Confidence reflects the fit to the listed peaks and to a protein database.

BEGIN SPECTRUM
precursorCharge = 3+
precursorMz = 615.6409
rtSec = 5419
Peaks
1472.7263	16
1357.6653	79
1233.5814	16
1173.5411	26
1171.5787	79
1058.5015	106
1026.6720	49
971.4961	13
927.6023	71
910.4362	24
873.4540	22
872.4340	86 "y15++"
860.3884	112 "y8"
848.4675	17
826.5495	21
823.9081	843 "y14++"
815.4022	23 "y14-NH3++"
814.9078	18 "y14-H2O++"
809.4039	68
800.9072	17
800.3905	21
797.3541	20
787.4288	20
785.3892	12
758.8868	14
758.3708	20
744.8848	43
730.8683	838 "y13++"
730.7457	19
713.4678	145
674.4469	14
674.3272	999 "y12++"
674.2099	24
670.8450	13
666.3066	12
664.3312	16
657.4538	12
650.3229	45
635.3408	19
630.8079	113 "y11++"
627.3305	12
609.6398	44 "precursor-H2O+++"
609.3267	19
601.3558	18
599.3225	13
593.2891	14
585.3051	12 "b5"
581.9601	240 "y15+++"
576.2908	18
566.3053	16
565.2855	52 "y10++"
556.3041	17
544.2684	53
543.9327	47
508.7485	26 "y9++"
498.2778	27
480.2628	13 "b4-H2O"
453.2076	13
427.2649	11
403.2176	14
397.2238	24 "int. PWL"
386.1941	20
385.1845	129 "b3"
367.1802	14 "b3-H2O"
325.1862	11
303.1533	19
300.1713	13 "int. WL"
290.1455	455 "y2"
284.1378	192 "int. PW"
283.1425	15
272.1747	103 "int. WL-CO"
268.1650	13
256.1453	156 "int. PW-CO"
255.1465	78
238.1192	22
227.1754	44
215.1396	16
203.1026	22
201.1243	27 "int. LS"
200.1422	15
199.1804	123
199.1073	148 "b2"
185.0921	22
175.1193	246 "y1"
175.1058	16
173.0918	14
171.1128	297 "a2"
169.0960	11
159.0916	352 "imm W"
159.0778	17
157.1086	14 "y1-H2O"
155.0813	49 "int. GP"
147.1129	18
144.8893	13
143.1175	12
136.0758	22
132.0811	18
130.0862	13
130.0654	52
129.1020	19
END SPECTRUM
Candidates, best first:
#1 TPWLSMLRPFGPGDDR (prob. 0.99)
PTMs: none; Calculated monoisotopic mass: 1843.9039 Da; Error: -1.7 ppm; Intensity explained: 74%; Bonds covered: 10 of 15; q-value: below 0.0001; Protein match: ABC transporter related protein (Pden_2982, A1B6C1); Precursor neutral mass: 1843.901 Da; Order not fixed by the main ion series: P9-D14

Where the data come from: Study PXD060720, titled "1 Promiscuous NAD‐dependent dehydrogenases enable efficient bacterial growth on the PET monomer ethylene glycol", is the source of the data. Sample from Paracoccus denitrificans SD1. The sample: material: cells. Cleavage enzyme: trypsin. Fragment spectra were generated by HCD and measured on Orbitrap Exploris 480.